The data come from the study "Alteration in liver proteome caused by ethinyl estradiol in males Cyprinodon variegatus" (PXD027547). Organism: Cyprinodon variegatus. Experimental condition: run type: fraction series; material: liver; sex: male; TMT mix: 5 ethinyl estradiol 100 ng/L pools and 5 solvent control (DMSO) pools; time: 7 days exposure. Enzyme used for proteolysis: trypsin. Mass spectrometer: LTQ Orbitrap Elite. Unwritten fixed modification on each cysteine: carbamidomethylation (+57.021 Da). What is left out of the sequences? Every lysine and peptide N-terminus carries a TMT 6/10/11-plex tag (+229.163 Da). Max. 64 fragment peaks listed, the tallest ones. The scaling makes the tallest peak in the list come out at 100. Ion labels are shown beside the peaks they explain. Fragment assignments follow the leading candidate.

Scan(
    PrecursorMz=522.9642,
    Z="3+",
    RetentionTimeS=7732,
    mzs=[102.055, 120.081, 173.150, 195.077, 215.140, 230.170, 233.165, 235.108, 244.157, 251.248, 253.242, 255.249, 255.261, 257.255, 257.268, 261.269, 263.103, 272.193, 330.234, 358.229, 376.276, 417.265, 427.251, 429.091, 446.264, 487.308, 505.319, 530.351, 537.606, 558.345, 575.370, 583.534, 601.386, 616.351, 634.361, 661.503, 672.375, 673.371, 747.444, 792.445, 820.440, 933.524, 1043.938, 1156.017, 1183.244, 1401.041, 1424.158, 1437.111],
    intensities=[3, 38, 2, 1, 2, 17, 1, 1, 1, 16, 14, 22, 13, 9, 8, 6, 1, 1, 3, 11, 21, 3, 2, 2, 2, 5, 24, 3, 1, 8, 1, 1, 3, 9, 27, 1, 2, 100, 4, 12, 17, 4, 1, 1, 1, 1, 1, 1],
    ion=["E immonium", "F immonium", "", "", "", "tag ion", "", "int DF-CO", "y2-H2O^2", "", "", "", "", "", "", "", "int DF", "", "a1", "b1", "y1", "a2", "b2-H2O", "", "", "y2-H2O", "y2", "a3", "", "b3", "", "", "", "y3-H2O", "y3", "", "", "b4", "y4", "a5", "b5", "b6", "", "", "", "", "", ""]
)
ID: QSLDFLEEK [very strong, 99%]
Mods: only the fixed ones
Molecular formula: C65[13C]8H117N13[15N]2O22
Precursor error: +0.1 ppm
Share of listed intensity explained: 73%
Bond coverage: 7 of 8
Species: Cyprinodon variegatus
Measured neutral mass: 1565.871 Da
Stretches of unproven order: S2-L3